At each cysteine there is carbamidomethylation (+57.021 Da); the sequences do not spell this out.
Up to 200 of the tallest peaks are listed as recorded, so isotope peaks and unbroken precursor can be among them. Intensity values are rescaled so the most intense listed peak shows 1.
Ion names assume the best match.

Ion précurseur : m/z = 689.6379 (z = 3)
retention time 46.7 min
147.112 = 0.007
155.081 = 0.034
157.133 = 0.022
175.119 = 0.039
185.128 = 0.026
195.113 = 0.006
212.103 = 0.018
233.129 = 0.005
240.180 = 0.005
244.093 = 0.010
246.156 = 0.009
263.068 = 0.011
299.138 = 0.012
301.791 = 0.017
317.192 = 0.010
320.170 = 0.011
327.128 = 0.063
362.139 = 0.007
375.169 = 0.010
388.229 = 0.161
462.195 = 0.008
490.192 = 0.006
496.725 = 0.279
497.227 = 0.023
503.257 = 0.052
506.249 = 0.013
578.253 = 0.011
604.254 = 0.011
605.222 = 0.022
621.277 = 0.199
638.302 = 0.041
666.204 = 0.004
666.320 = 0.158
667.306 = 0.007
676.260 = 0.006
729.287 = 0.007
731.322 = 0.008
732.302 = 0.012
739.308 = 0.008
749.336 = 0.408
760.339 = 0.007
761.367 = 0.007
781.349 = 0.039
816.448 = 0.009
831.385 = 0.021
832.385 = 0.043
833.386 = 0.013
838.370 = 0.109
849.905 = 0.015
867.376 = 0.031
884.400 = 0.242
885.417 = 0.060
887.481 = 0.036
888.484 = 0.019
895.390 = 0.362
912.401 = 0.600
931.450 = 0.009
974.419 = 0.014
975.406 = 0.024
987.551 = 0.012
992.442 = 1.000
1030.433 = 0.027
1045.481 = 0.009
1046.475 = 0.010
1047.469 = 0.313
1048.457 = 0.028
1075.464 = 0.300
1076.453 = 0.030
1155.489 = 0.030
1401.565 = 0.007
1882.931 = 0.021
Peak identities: 992.442 -> y10, 912.401 -> b6, 749.336 -> b5, 895.390 -> y9, 1047.469 -> a7, 1075.464 -> b7, 496.725 -> y10 2+, 884.400 -> a6, 621.277 -> b4, 388.229 -> y4, 666.320 -> y6, 838.370 -> y8, 327.128 -> int. PGGD, 503.257 -> y5, 175.119 -> y1, 781.349 -> y7, 155.081 -> int. PG, 1155.489 -> y11, 975.406 -> y10-NH3, 497.227 -> y10 2+ M+1, 605.222 -> int. PGGDYD, 212.103 -> int. PGG, 974.419 -> y10-H2O, 506.249 -> b3, 732.302 -> b5-NH3, 320.170 -> b2, 604.254 -> b4-NH3, 578.253 -> y11 2+, 317.192 -> y3, 375.169 -> b5 2+, 244.093 -> int. DQ, 246.156 -> y2, 731.322 -> b5-H2O, 1401.565 -> b11, 490.192 -> int. PGGDY
Ranking: {"RYWDQYYPGGDYDAAAR": "firm"}
Modifications: none | Chemical formula: C94H123N25O29 | Share of listed intensity explained: 88% | Bonds covered: 15 of 16 | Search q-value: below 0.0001 | From protein: EB1 C-terminal domain-containing protein (SMACR_06655, A0A8S8ZU95) | Taxon: Sordaria macrospora | Order taken from the database: R1-Y2

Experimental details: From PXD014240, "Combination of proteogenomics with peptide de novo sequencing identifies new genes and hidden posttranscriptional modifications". Species sampled: Sordaria macrospora. Sample conditions: strain: R19027 (wild type); genotype: wild type; genome: PRJNA391581; material: mycelium; time: 7 days; medium: BMM liquid medium; method: trypsin digestion, pH 8. Proteolytic enzyme: trypsin.